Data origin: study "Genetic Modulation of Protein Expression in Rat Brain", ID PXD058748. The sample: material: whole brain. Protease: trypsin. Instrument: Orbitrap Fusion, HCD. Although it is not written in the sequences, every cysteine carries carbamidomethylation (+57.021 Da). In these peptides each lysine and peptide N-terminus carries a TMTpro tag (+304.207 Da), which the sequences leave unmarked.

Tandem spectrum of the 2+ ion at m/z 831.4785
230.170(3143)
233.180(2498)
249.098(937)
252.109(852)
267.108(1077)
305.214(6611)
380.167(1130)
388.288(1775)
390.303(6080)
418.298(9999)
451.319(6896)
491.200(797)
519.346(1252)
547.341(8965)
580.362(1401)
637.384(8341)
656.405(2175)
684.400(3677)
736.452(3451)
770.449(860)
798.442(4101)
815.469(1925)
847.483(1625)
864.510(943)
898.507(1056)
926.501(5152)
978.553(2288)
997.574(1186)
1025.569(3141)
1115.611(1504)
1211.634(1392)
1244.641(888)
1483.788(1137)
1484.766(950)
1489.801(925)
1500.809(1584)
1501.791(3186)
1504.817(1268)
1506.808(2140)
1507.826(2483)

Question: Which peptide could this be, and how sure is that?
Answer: {"IEHNQVGEK": 0.99}

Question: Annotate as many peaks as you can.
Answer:
- 418.298: b1
- 547.341: b2
- 637.384: y3
- 451.319: y1
- 305.214: cleaved tag
- 390.303: a1
- 926.501: b5
- 798.442: b4
- 684.400: b3
- 736.452: y4
- 1025.569: b6
- 978.553: y6
- 656.405: a3
- 847.483: y5-NH3
- 1115.611: y7
- 580.362: y2
- 1211.634: b8
- 519.346: a2
- 997.574: a6
- 380.167: int HNQ
- 267.108: int EH
- 898.507: a5
- 864.510: y5
- 249.098: int EH-H2O
- 770.449: a4
- 252.109: int HN

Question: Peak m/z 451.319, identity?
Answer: m/z 451.319, ion y1, the last residue (K), charge 1+.

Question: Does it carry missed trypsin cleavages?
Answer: None.

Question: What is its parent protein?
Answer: Thymopoietin, isoform CRA_d (Tmpo, A6IFV6), residues 216 to 224.

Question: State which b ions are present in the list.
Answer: b1, b2, b3, b4, b5, b6 and b8.